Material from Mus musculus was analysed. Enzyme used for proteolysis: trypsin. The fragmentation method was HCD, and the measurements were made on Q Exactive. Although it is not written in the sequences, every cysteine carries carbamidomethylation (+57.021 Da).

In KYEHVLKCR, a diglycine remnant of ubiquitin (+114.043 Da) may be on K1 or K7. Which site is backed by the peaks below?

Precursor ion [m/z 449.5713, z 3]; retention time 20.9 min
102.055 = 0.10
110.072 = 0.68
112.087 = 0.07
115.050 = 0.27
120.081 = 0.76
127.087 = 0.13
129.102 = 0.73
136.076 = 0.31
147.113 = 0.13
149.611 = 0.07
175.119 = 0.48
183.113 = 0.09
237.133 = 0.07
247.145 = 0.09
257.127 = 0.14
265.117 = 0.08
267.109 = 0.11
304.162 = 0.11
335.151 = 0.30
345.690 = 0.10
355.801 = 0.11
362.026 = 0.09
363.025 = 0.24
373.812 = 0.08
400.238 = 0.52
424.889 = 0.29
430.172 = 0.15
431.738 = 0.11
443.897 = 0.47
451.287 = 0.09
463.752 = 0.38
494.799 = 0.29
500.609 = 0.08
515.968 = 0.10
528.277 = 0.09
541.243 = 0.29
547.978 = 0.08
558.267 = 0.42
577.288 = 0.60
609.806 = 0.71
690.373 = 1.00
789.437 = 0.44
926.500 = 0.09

The modification resides on K7; written in full, KYEHVLK[GG]CR. y3 at 577.288, y8(2+) at 609.806 and y4 at 690.373: consistent with K7, not with K1.

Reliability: confident
Peak annotations: imm. E (102.06) | imm. H (110.07) | imm. R-NH3 (112.09) | imm. Y (136.08) | y1 (175.12) | internal HV (237.13) | internal EH (267.11) | y2 (335.15) | y4(2+) (345.69) | internal YEH (430.17) | parent-NH3(3+) (443.90) | y6(2+) (463.75) | y7(2+) (528.28) | b4-NH3 (541.24) | b4 (558.27) | y3 (577.29) | y8(2+) (609.81) | y4 (690.37) | y5 (789.44) | y6 (926.50)